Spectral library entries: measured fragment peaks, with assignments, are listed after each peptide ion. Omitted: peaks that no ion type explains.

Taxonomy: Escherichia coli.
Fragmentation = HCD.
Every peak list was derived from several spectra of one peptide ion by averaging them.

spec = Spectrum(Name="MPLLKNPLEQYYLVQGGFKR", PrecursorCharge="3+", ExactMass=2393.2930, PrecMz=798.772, masses=np.array([692.390, 791.459, 904.546, 1067.602, 243.111, 564.330, 175.120, 342.187, 970.531, 1230.671, 849.462, 906.485]), heights=np.array([1.000, 0.968, 0.811, 0.756, 0.718, 0.686, 0.638, 0.556, 0.354, 0.342, 0.337, 0.310]), annotation=["y6", "y7", "y8", "y9", "QGG internal", "y5", "y1", "b3", "y16²⁺", "y10", "y14²⁺", "y15²⁺"])
Confidence: 99%

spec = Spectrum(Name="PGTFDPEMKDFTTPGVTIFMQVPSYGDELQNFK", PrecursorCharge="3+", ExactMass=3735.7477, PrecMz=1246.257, masses=np.array([1297.604, 518.224, 902.416, 1396.675, 1280.580, 254.150, 155.082, 911.419, 649.305, 1449.633, 1507.703, 1113.520, 958.958, 649.366, 778.409, 256.129, 536.282, 407.174, 1200.552, 468.281, 500.214, 1279.592, 967.961, 1655.770, 744.320, 260.106, 875.357, 1802.835, 120.081, 408.224, 1041.495, 860.898, 615.350, 1366.596, 362.207, 520.203, 1032.992, 518.266, 1720.791]), heights=np.array([1.000, 0.408, 0.142, 0.133, 0.075, 0.075, 0.072, 0.068, 0.061, 0.061, 0.061, 0.060, 0.060, 0.059, 0.057, 0.054, 0.053, 0.053, 0.052, 0.050, 0.049, 0.047, 0.047, 0.045, 0.044, 0.044, 0.043, 0.042, 0.041, 0.039, 0.037, 0.036, 0.036, 0.034, 0.033, 0.032, 0.032, 0.029, 0.029]), annotation=["y11", "b5", "b17-H2O²⁺", "y12", "y11-NH3", "PGV internal", "b2", "b17²⁺", "y11²⁺", "b13-H2O", "y13-NH3", "y9", "b18-H2O²⁺", "y5", "y6", "b3", "y4", "FMQ internal", "y10", "PGVTI internal", "b5-H2O", "y11-H2O", "b18²⁺", "y14", "b7", "MQ internal", "b8", "y15", "immonium F", "y3", "b19²⁺", "b16²⁺", "PGVTIF internal", "b12", "TIF internal", "PSYGD internal", "b19-NH3²⁺", "y4-H2O", "b16"])
Confidence: 99%

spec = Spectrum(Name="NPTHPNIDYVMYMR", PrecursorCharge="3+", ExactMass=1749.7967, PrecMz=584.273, masses=np.array([600.262, 136.075, 469.221, 699.330, 175.119, 862.392, 889.415, 977.422, 1052.482, 440.212, 212.102, 872.391, 251.102, 306.158, 201.123, 450.208, 279.095, 229.118, 452.197, 289.132, 445.209, 158.092, 432.199]), heights=np.array([1.000, 0.845, 0.367, 0.339, 0.300, 0.241, 0.185, 0.143, 0.111, 0.105, 0.102, 0.102, 0.101, 0.100, 0.089, 0.084, 0.076, 0.048, 0.044, 0.040, 0.039, 0.033, 0.032]), annotation=["y4", "immonium Y", "y3", "y5", "y1", "y6", "b8", "y7", "b9", "PNID internal", "b2", "b8-NH3", "DY-CO internal", "y2", "ID-CO internal", "b4", "DY internal", "ID internal", "y3-NH3", "y2-NH3", "b8²⁺", "y1-NH3", "b4-H2O"])
Confidence: 99%

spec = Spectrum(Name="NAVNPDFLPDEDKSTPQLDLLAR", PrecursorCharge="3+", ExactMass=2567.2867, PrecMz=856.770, masses=np.array([1085.561, 849.443, 285.157, 186.088, 1697.880, 925.552, 360.157, 1142.589, 1113.630, 979.520, 905.985, 472.326, 213.088, 474.195, 1026.607, 1241.730, 457.163, 399.200, 268.129, 214.119, 226.120, 585.253, 1037.033, 257.162, 267.146, 1134.074, 1192.122, 212.104, 463.279, 1356.755, 1485.804, 1076.559, 840.435, 700.441, 743.404, 1810.977, 246.158, 382.173, 327.131, 1679.866]), heights=np.array([1.000, 0.972, 0.904, 0.853, 0.632, 0.587, 0.417, 0.417, 0.318, 0.236, 0.233, 0.233, 0.187, 0.157, 0.155, 0.154, 0.153, 0.152, 0.145, 0.134, 0.133, 0.133, 0.130, 0.117, 0.113, 0.104, 0.100, 0.092, 0.087, 0.087, 0.075, 0.068, 0.066, 0.060, 0.058, 0.051, 0.050, 0.050, 0.045, 0.045]), annotation=["y19²⁺", "y15²⁺", "b3", "b2", "y15", "y8", "PDF internal", "y20²⁺", "y10", "y17²⁺", "y16²⁺", "y4", "PD internal", "NPDF internal", "y9", "y11", "PDED internal", "b4", "b3-NH3", "VN internal", "PQ internal", "PDEDK internal", "y18²⁺", "a3", "b3-H2O", "y20-NH3²⁺", "y21²⁺", "NP internal", "y8²⁺", "y12", "y13", "y19-H2O²⁺", "y15-H2O²⁺", "y6", "y13²⁺", "y16", "y2", "b4-NH3", "NPD internal", "y15-H2O"])
Confidence: 99%